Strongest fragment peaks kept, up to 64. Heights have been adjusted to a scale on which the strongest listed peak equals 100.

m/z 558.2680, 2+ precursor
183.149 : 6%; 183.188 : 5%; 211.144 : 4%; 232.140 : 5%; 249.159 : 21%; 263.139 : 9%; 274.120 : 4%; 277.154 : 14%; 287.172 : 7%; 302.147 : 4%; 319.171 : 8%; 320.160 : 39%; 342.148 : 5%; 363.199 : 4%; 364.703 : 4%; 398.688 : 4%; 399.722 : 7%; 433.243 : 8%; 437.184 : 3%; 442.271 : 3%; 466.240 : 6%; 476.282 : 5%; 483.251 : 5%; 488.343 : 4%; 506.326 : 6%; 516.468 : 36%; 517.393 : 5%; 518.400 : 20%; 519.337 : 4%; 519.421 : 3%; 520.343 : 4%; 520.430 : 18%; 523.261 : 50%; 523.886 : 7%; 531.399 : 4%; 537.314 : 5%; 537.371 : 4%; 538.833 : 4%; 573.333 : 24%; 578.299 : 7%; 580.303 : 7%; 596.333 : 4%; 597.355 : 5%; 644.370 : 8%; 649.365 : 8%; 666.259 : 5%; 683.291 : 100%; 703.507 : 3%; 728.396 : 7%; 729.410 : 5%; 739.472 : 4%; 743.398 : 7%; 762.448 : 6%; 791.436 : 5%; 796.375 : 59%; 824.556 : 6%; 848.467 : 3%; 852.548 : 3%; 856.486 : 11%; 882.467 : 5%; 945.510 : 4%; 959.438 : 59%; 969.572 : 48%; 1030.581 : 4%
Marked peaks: 683.291 (y6); 796.375 (y7); 959.438 (y8); 523.261 (y5); 320.160 (b2); 249.159 (YL-CO internal); 277.154 (YL internal); 433.243 (b3); 319.171 (y3); 466.240 (y4); 342.148 (y6²⁺); 232.140 (y2); 666.259 (y6-NH3); 302.147 (b2-H2O); 274.120 (LC[+57.0215] internal); 398.688 (y7²⁺); 437.184 (YLC[+57.0215] internal)
Potential peptides:
#1 [+43.0058]-IYLC[+57.0215]GFSGR (99%)
Calculated mass: 1114.5230 Da
Precursor mass error: -1.4 ppm
Bonds covered: 7 of 8
From protein: DNA topoisomerase 2-binding protein 1 (TOPBP1, Q92547)
Location: 364-372
Organism: Homo sapiens
Precursor neutral mass: 1114.521 Da

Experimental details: Sampled organism(s): Homo sapiens. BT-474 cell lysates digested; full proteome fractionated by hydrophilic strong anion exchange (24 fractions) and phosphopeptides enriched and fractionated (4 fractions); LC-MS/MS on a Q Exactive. Conditions of this sample: strain: BT-474; material: cultured breast cancer cells; extract: full proteome, hydrophilic strong anion exchange fractionation; fraction: 3. The peptides come from proteins digested with trypsin. Acquired with HCD fragmentation.